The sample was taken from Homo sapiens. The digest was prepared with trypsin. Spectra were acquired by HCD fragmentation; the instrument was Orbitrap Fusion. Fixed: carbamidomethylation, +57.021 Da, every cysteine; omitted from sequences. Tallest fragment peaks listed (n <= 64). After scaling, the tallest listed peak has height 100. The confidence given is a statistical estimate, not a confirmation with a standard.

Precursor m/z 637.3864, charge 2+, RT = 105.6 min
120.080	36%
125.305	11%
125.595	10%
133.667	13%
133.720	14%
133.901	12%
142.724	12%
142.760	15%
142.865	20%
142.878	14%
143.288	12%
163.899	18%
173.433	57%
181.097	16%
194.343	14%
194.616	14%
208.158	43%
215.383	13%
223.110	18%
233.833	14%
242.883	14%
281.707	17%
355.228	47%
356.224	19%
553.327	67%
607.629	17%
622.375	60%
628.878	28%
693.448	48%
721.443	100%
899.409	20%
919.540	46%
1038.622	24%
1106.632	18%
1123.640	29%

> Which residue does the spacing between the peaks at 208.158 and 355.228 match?
The separation is 147.070, consistent with phenylalanine (F) at residue mass 147.068.

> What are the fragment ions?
[(208.158, "y2"), (355.228, "y3"), (553.327, "y5"), (622.375, "b5"), (721.443, "b6"), (919.540, "b8"), (1123.640, "b10"), (693.448, "a6"), (628.878, "precursor-NH3 2+"), (120.080, "imm(F)")]

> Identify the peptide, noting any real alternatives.
R[+6.0201]FVNVVPTFGK[+4.0251]
Est. probability: 99%

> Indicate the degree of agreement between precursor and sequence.
The theoretical value, m/z 637.3867, yields a relative error of -0.4 ppm.